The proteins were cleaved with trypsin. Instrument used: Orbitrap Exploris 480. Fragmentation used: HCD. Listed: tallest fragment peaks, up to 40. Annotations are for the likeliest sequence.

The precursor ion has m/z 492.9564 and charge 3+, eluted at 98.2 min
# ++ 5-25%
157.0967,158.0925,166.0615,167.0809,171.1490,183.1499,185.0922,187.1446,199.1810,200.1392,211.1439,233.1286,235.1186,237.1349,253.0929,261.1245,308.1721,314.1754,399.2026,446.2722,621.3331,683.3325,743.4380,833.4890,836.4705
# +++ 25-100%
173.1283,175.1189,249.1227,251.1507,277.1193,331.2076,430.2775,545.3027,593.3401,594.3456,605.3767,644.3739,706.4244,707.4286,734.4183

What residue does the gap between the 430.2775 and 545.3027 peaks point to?
The observed gap, 115.0252, agrees with the residue mass of aspartate (D), 115.0269.

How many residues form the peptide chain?
14 residues.

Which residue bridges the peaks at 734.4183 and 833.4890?
Observed difference: 99.0707. Matching residue: valine (V). Residue mass: 99.0684.

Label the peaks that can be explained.
175.1189,y1+ +R
331.2076,y3+ +GV
430.2775,y4+ +V
545.3027,y5+ +D
644.3739,y6+ +V
743.4380,y7+ +V
251.1507,b2+ +LH
308.1721,b3+ +G
605.3767,b6+ +LAL
734.4183,b7+ +E
833.4890,b8+ +V
158.0925,y1-NH3+
314.1754,y6-NH3++
593.3401,b12-H2O++
706.4244,a7+
157.0967,int VG

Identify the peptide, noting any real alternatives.
- LHGLALEVVDVGVR | confident

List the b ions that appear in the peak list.
b2, b3, b6, b7 and b8.

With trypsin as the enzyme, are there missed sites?
Count: 0.